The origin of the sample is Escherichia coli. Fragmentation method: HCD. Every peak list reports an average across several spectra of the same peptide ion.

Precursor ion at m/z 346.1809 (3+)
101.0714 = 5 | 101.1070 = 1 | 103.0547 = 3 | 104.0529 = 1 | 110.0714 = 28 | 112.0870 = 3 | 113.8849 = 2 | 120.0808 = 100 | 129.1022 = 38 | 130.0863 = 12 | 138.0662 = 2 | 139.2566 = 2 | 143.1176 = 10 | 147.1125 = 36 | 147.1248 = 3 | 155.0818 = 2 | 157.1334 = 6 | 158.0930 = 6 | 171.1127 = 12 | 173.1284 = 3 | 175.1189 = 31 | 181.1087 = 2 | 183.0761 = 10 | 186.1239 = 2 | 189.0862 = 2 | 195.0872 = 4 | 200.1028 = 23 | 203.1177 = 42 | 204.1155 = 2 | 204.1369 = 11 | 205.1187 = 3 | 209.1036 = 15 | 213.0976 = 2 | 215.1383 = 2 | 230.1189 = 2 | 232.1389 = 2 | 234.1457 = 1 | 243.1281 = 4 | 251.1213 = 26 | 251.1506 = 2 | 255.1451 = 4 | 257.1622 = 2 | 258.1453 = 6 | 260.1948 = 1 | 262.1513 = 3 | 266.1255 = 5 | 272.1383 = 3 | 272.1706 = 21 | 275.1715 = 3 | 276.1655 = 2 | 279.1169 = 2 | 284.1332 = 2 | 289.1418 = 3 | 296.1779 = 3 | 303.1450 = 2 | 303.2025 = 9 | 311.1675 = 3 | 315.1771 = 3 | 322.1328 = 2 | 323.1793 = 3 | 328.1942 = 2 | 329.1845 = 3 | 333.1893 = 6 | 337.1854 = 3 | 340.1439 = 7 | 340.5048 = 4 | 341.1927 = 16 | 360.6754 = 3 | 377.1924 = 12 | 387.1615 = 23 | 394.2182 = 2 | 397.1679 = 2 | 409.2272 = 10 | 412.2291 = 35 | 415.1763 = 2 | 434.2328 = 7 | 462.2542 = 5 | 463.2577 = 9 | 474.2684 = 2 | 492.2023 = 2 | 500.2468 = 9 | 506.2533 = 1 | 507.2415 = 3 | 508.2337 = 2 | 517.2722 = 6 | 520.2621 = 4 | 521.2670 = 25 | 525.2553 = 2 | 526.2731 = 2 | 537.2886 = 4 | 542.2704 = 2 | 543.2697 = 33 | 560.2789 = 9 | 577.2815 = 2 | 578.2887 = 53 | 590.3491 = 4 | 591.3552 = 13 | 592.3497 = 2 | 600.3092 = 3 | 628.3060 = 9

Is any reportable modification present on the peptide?
No.

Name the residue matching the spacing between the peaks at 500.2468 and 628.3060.
The difference is 128.0592, which corresponds to glutamine (Q), residue mass 128.0586.

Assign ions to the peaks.
175.12 [y_1+] | 272.17 [y_2+] | 409.23 [y_3+] | 205.12 [y_3++] | 537.29 [y_4+] | 272.14 [b_2+] | 387.16 [b_3+] | 500.25 [b_4+] | 628.31 [b_5+] | 158.09 [y_1-NH3+] | 255.15 [y_2-NH3+] | 520.26 [y_4-NH3+] | 600.31 [a_5+] | 340.50 [precursor-NH3+++] | 101.07 [imm Q] | 110.07 [imm H] | 112.09 [imm R-NH3]

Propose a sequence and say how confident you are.
RDDLQHPR
Probability correct: 0.99

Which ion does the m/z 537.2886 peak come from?
Peak m/z 537.2886 -> y_4+: the last 4 residues (QHPR), charge 1+.

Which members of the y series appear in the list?
y1, y2, y3 and y4.

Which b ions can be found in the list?
b2, b3, b4 and b5.

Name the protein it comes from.
Sulfur carrier protein FdhD (fdhD, P32177), residues 26 to 33.